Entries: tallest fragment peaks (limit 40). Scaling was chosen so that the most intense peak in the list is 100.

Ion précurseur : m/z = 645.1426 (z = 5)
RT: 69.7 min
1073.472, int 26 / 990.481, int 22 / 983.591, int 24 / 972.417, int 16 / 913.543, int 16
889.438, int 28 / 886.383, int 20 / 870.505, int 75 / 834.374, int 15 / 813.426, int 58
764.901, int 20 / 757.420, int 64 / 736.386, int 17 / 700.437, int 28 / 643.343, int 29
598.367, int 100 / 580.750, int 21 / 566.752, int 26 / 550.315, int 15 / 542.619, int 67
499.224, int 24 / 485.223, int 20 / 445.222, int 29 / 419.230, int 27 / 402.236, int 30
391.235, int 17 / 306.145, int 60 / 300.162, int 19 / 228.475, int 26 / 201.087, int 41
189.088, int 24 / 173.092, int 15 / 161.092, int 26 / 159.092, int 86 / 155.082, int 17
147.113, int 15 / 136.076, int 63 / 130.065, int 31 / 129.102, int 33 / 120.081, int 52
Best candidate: EAVEASKPKDVDLTLPGWGEWGGVGLKPSAK
Confidence: probable
Modifications: none | Chemical formula: C146H229N37O45 | Monoisotopic mass: 3220.6768 Da | Mass error: -0.1 ppm | Bonds covered: 10 of 30 | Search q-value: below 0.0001 | Measured neutral mass: 3220.677 Da | Residues whose order the peaks leave open: E1-A2, V3-L15, G19-E20, G22-V24, G25-K27, P28-A30
Fragment ions:
ion	m/z
y1	147.11
y4	402.24
y7	700.44
y10	913.54
y11(2+)	550.32
y13(2+)	643.34
y14(2+)	736.39
y15(2+)	764.90
y16(2+)	813.43
y16(3+)	542.62
b2	201.09
y1-18	129.10
a2	173.09
imm. W	159.09

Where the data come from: Species of origin: Homo sapiens. Sample conditions: strain: HEK-293T; material: nuclear extract; extract: mNeonGreen-Trap immunoprecipitation. Proteolysis was carried out with trypsin. How were the spectra acquired? On Orbitrap Exploris 480, using HCD.